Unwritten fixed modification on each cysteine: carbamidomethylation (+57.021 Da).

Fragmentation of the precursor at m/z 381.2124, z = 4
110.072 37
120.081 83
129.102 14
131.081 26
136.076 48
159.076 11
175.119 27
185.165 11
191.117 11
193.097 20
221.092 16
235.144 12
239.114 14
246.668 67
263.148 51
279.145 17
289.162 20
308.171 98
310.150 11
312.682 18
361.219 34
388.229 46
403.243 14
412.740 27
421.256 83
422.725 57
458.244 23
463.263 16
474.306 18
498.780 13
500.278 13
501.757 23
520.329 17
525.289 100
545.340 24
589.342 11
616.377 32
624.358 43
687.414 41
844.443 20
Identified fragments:
- 175.12: y1
- 289.16: y2
- 388.23: y3
- 525.29: y4
- 263.15: y4²⁺
- 624.36: y5
- 312.68: y5²⁺
- 844.44: y7
- 422.73: y7²⁺
- 458.24: y8²⁺
- 501.76: y9²⁺
- 308.17: b2
- 421.26: b3
- 520.33: b4
- 403.24: b3-H2O
- 589.34: b5-H2O
- 131.08: int. SA-CO
- 159.08: int. SA
- 193.10: int. GY-CO
- 221.09: int. GY
- 110.07: H immonium
- 136.08: Y immonium
Candidates, best first: {"(ac)-KHLVSAGYVHVNR": "98%"}
Modified residues: acetylation on the N-terminus; Chemical formula: C68H108N22O18; Theoretical neutral mass: 1520.8212 Da; Precursor error: -0.5 ppm; Intensity explained: 64%; Protein: Bifunctional polynucleotide phosphatase/kinase (PNKP, Q96T60); Protein's organism: Homo sapiens; Observed mass: 1520.820 Da; Order taken from the database: K1-H2, G7-Y8

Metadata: Organism: Homo sapiens. The sample was digested using trypsin. For these spectra the fragmentation method was HCD.